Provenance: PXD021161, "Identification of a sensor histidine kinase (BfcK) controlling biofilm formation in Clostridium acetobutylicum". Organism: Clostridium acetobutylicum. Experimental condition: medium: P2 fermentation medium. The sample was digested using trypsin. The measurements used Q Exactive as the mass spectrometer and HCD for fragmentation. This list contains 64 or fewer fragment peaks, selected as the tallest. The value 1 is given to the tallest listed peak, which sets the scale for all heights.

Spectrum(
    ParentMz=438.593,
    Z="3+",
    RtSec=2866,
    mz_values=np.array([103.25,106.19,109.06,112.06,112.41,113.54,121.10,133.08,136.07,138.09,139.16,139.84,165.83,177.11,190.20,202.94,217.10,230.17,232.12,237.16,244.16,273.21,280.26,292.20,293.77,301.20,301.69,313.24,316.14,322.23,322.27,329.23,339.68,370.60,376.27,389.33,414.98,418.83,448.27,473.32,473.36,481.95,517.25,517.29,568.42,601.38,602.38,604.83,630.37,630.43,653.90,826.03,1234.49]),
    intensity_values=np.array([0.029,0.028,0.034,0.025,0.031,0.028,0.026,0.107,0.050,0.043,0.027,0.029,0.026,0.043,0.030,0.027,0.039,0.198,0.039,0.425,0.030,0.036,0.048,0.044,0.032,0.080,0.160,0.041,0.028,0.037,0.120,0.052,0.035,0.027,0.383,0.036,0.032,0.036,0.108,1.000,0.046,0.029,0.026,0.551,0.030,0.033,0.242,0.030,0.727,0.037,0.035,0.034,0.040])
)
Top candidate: (tmt)-AFS(ph)ILPK(tmt), 99%
Modified residues: a TMT 6/10/11-plex tag on the N-terminus, phosphorylation on S3 and a TMT 6/10/11-plex tag on K7 | Elemental formula: C54[13C]8H103N10[15N]2O16P | Theoretical neutral mass: 1312.7562 Da | Matched intensity: 64% | Bond coverage: 4 of 6 | Observed mass: 1312.757 Da
Annotation:
376.27,y(1)
473.32,y(2)
237.16,y(2)^2
301.20,b(1)
448.27,b(2)
517.29,b(3)-H3PO4
630.37,b(4)-H3PO4
273.21,a(1)
230.17,whole tag